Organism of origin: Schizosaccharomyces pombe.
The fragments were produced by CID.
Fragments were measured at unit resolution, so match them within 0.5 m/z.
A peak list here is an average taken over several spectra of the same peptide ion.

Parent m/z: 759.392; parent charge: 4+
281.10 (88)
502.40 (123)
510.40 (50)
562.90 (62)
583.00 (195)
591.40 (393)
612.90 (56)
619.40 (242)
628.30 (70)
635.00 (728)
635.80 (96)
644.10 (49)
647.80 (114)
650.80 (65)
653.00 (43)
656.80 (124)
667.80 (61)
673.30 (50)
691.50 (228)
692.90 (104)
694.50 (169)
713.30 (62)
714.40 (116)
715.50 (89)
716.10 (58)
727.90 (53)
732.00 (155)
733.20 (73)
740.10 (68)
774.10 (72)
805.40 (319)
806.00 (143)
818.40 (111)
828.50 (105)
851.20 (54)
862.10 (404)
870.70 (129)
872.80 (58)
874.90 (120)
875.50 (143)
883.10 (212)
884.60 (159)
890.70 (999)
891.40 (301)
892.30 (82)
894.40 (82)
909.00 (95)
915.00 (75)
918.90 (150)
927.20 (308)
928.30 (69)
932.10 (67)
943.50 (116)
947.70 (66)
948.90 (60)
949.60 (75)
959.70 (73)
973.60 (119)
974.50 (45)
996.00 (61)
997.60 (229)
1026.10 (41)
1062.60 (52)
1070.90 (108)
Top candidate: SHAPVSDSLFTIGLDILSQPTLSDDLHR 90%
Modified residues: none; Molecular formula: C133H212N36O45; Monoisotopic mass: 3033.5407 Da; Intensity explained: 48%; Source protein: Transcriptional regulatory protein moc3 (moc3, Q9UT46)
Ions assigned: y10++ at 591.40, y11++ at 635.00, y12++ at 691.50, y14++ at 805.40, y15++ at 862.10, y16++ at 890.70, y18++ at 997.60, y19++ at 1070.90, b7 at 694.50, b9 at 894.40, b12++ at 628.30, b13++ at 656.80, b14++ at 713.30, b18++ at 927.20, b16-H2O++ at 818.40